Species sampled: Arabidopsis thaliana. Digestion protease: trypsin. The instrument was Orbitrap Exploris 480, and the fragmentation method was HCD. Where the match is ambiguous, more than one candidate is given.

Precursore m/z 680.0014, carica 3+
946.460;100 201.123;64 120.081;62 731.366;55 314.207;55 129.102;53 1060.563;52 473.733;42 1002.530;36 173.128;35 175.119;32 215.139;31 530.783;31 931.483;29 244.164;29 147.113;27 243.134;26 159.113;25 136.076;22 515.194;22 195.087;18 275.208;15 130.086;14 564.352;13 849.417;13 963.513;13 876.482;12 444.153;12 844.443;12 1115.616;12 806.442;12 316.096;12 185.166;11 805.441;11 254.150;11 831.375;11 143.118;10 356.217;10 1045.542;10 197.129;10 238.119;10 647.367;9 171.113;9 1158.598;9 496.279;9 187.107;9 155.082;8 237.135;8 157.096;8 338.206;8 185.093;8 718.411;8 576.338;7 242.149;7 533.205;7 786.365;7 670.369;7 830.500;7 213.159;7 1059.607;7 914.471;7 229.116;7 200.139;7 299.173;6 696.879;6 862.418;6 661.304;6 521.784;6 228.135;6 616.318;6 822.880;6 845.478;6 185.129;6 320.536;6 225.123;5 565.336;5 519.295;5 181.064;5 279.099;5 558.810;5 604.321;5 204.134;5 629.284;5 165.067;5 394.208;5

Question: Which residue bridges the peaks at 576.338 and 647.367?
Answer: Gap 71.029: alanine (A), residue mass 71.037.

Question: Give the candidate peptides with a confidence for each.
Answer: EGM(ox)QALQGFPSASAASVDKK
Confidence: very high

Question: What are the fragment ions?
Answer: 147.113 is y1, 275.208 is y2, 576.338 is y5, 647.367 is y6, 718.411 is y7, 805.441 is y8, 876.482 is y9, 963.513 is y10, 1060.563 is y11, 530.783 is y11^2, 604.321 is y12^2, 533.205 is b5, 831.375 is b8, 946.460 is b19^2, 129.102 is y1-18, 130.086 is y1-17, 187.107 is y3-17^2, 521.784 is y11-18^2, 844.443 is y17-17^2, 316.096 is b3-18, 444.153 is b4-18, 515.194 is b5-18, 299.173 is LQG internal, 120.081 is immonium F, 806.442 is y8 iso1

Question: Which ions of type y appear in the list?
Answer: y1, y2, y5, y6, y7, y8, y9, y10, y11 and y12.

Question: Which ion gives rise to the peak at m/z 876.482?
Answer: m/z 876.482, ion y9, the last 9 residues (ASAASVDKK), charge 1+.

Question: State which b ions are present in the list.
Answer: b5, b8 and b19.

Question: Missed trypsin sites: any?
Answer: 1, namely after K19.